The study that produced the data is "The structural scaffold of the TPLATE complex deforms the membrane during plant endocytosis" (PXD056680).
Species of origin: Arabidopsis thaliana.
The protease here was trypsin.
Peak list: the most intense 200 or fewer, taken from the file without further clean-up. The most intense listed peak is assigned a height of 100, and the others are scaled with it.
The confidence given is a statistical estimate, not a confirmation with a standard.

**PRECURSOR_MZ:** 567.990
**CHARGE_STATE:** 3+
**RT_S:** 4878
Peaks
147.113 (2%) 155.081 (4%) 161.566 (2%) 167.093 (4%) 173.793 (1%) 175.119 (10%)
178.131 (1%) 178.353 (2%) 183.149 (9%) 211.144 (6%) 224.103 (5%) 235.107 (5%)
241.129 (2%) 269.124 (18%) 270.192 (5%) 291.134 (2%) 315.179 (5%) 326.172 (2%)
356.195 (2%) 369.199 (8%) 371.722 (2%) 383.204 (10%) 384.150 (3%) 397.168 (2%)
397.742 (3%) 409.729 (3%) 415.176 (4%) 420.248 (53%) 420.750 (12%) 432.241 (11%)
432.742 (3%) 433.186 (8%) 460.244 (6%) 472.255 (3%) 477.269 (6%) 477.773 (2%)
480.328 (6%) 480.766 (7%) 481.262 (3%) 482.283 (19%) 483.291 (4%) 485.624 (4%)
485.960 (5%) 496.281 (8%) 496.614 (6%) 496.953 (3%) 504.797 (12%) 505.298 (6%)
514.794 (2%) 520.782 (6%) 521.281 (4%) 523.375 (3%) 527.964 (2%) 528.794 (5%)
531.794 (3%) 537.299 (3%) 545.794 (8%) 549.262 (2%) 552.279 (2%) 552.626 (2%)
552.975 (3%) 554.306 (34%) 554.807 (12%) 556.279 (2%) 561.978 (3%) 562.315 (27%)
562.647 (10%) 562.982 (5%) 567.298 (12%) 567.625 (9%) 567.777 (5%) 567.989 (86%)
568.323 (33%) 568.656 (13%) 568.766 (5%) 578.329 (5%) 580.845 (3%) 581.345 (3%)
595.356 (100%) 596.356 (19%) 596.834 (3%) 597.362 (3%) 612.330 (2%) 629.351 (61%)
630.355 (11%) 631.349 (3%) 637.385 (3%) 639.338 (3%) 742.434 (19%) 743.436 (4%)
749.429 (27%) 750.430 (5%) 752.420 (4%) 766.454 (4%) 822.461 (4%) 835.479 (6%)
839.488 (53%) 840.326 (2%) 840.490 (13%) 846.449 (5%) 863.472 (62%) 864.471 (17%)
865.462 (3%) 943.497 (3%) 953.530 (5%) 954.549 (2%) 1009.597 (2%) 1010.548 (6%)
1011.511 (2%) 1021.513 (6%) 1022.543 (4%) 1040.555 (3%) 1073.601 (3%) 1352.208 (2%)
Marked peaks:
- y1, 175.119
- y2, 369.199
- y3, 482.283
- y4, 629.351
- y4^2, 315.179
- y5, 742.434
- y5^2, 371.722
- y6, 839.488
- y6^2, 420.248
- y7, 953.530
- y7^2, 477.269
- y8, 1010.548
- y9^2, 554.306
- b2, 270.192
- b4, 480.328
- b5, 595.356
- b7, 749.429
- b8, 863.472
- b8^2, 432.241
- b9^2, 480.766
- b10, 1073.601
- y4-NH3, 612.330
- y6-NH3, 822.461
- y9-NH3^2, 545.794
- b5-NH3, 578.329
- b8-NH3, 846.449
- b9-NH3, 943.497
- b9-NH3^2, 472.255
- b10-NH3^2, 528.794
- a8, 835.479
- p-NH3^3, 562.315
- p^3, 567.989
- internal PG, 155.081
- internal LP-CO, 183.149
- internal LP, 211.144
- internal PGN, 269.124
- internal PLD, 326.172
- internal DPGN, 384.150
- internal LFLH(cam), 568.323
- y6^2 isotope, 420.750
- b8^2 isotope, 432.742
- y7^2 isotope, 477.773
- y3 isotope, 483.291
- y9^2 isotope, 554.807
- p-NH3^3 isotope, 562.647
- p-NH3^3 2nd isotope, 562.982
- b5 isotope, 596.356
- b5 2nd isotope, 597.362
- y4 isotope, 630.355
- y5 isotope, 743.436
- b7 isotope, 750.430
- y6 isotope, 840.490
- b8 isotope, 864.471
Peptide candidates:
- RLPLDPGNPLFLH(cam)R (confidence 0.75)
Observed mass: 1700.948 Da